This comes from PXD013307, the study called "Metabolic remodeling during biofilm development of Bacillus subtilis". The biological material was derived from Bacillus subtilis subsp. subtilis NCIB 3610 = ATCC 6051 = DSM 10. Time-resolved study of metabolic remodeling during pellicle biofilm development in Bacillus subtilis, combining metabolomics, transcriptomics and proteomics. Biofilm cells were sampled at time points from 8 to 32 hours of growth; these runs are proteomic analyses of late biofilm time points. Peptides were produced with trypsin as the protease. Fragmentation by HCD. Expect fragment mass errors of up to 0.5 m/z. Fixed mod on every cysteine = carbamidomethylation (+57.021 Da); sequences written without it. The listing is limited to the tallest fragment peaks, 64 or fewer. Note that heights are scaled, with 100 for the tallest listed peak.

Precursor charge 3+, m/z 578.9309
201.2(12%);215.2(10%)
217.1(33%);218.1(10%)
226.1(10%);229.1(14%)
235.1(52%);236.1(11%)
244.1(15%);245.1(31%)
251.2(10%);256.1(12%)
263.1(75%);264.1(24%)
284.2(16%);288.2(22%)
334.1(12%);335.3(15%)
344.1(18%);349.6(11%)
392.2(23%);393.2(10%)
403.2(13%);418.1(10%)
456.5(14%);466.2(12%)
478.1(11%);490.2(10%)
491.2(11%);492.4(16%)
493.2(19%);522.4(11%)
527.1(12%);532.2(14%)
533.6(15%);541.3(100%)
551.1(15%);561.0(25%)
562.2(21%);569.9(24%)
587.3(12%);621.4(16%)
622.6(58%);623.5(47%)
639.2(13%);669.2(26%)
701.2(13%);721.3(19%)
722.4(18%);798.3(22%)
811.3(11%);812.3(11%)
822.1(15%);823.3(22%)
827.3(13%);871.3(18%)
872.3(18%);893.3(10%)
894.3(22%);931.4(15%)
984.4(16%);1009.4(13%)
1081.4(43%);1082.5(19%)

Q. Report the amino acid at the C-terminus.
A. R (arginine).

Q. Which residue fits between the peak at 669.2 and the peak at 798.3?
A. Taking the difference yields 129.1, in agreement with glutamate (E), residue mass 129.0.

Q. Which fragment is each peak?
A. y3 +LDR (403.2) | y4 +E (532.2) | y5 +H (669.2) | y5++ (335.3) | y6 +E (798.3) | y7 +W (984.4) | y8 +P (1081.4) | y8++ (541.3) | y9++ +Y (622.6) | b2 +FD (263.1) | b3 +E (392.2) | b4 +V (491.2) | b8++ (533.6) | b2-H2O (245.1) | a2 (235.1) | y8 13C (1082.5)

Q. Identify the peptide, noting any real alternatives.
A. FDEVYPWEHELDR - secure, 99%

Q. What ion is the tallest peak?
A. The ion y8++ accounts for m/z 541.3: the last 8 residues (PWEHELDR), charge 2+.

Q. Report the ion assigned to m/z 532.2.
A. mz=532.2; ion=y4; description=the last 4 residues (ELDR), charge 1+

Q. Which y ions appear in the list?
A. y3, y4, y5, y6, y7, y8 and y9.